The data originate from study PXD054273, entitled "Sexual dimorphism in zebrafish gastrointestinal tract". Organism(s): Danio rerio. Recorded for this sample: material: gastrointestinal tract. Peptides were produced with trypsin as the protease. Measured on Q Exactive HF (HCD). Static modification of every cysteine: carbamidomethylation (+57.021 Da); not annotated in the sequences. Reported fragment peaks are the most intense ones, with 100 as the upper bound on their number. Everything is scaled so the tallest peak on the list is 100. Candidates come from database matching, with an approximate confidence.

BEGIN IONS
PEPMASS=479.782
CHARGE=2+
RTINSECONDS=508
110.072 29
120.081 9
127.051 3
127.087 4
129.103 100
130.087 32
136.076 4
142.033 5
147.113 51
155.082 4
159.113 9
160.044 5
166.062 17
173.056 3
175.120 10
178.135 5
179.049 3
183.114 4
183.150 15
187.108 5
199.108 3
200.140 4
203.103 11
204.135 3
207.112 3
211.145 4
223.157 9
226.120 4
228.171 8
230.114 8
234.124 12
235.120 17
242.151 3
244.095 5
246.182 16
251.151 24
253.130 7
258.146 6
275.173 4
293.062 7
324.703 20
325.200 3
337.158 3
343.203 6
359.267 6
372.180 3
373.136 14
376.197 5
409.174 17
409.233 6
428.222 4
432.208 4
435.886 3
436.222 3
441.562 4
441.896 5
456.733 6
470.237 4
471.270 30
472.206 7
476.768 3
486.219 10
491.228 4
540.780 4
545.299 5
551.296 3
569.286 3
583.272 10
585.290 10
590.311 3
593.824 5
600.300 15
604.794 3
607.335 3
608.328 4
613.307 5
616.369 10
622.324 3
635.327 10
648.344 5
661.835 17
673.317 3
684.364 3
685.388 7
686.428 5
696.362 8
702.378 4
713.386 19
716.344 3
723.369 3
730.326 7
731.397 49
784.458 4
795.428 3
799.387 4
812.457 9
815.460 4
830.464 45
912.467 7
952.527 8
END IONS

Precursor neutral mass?
M = (m/z − 1.00728) × 2 = 957.549 Da.

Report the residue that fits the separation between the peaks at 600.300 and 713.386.
The spacing of 113.086 matches leucine or isoleucine (L/I), whose residue mass is 113.084.

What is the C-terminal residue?
Lysine, K.

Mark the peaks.
- y(1)-H2O+, 129.103
- y(1)+, 147.113
- y(6)+, 731.397
- y(7)+, 830.464
- y(1)-NH3+, 130.087
- parent-NH3++, 471.270
- b(6)+, 713.386
- y(2)+, 246.182
- b(5)+, 600.300
- int DQE, 373.136
- int DQEI, 486.219
- y(5)+, 616.369
- b(5)-NH3+, 583.272
- b(7)+, 812.457
- b(6)-NH3+, 696.362
- b(2)+, 228.171
- int VDQE, 472.206
- a(6)+, 685.388
- y(3)+, 359.267
- b(3)+, 343.203
- b(2)-NH3+, 211.145
- a(7)+, 784.458
- b(7)-NH3+, 795.428

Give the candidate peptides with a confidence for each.
KVDQEIVK
How sure: 0.99
Competing matches: none close

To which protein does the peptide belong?
NADH dehydrogenase [ubiquinone] 1 beta subcomplex subunit 10 (ndufb10, Q6PC16), residues 97 to 104.

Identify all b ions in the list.
b2, b3, b5, b6 and b7.